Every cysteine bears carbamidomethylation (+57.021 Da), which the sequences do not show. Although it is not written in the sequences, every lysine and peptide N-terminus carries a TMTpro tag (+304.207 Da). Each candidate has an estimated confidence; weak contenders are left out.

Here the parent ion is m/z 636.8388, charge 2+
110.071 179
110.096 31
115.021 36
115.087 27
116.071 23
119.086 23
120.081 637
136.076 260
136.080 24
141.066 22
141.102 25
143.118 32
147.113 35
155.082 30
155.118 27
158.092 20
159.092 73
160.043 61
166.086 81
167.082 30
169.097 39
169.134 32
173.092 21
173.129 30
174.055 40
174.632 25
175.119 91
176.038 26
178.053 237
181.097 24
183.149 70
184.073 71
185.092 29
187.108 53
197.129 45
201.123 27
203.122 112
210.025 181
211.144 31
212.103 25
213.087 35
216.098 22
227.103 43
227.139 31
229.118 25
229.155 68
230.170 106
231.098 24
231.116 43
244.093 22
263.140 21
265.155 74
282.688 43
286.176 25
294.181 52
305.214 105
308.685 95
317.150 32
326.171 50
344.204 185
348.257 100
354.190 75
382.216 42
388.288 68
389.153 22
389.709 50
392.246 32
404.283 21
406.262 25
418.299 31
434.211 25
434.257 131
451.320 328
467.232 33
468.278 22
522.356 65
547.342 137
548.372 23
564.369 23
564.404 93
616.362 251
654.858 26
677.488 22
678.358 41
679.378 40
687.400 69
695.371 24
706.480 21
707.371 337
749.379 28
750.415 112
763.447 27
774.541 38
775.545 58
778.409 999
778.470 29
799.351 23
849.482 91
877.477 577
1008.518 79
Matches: {"ELCAVMVF": "99%"}
PTMs: only the fixed ones
Calculated mass: 1271.6579 Da
Explained intensity: 42%
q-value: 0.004
Taxon: Mus musculus
Neutral mass: 1271.663 Da
Cleavage: one end was not made by the enzyme
Residues the ladder does not order: none
Peak labels: 120.081 is F immonium | 166.086 is y1+ | 265.155 is y2+ | 305.214 is tag ion | 406.262 is a1+ | 434.257 is b1+ | 547.342 is b2+ | 679.378 is a3+ | 707.371 is b3+ | 750.415 is a4+ | 778.409 is b4+ | 849.482 is a5+ | 877.477 is b5+ | 1008.518 is b6+

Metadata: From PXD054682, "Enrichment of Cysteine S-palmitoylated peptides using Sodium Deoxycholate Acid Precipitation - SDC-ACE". The study's record names Acyrthosiphon pisum and Mus musculus. The sample: material: tissue membrane protein fraction (pooled TMT mix of six tissues); tmt channels: kidney, heart, brain, liver, brown adipose tissue, white adipose tissue (2 replicates each), tissue mixture; extract: SDC-ACE enriched de-palmitoylated peptides; method: TMTpro labelling, high pH RP fractionation, Orbitrap Exploris 480, HCD; fraction: high pH fraction 05. The peptides come from proteins digested with trypsin. Fragmentation was done with HCD.